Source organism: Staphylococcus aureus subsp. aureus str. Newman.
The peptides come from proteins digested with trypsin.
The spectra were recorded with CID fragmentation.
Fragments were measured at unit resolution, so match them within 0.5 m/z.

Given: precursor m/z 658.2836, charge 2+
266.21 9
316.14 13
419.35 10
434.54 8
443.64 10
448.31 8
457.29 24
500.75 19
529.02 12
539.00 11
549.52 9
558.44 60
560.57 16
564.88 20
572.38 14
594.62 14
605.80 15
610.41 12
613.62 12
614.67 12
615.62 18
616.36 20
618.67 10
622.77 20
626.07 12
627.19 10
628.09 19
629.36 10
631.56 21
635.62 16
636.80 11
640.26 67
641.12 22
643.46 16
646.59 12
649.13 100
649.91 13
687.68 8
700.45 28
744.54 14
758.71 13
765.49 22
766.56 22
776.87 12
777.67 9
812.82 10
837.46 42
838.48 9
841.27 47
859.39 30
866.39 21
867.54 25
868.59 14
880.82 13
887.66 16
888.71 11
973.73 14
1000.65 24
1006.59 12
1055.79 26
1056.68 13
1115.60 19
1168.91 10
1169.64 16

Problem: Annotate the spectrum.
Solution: 457.29 = y3+ +FYK, 572.38 = y4+ +D, 700.45 = y5+ +Q, 837.46 = y6+ +H, 419.35 = y6++, 1000.65 = y7+ +Y, 1115.60 = y8+ +D, 558.44 = y8++, 316.14 = b3+ +AED, 616.36 = b5+ +YH, 744.54 = b6+ +Q, 859.39 = b7+ +D, 1006.59 = b8+ +F, 1169.64 = b9+ +Y, 649.13 = precursor-H2O++, 838.48 = y6+ iso1

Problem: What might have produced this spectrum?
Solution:
* AEDYHQDFYK (confidence 99%)

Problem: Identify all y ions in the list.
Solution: y3, y4, y5, y6, y7 and y8.

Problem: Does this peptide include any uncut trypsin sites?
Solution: None.

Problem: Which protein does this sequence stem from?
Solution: Peptide methionine sulfoxide reductase MsrA 1 (msrA1, P0A081), residues 140 to 149.

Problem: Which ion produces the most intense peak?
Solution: mz=649.13; ion=precursor-H2O++; description=the whole peptide after loss of water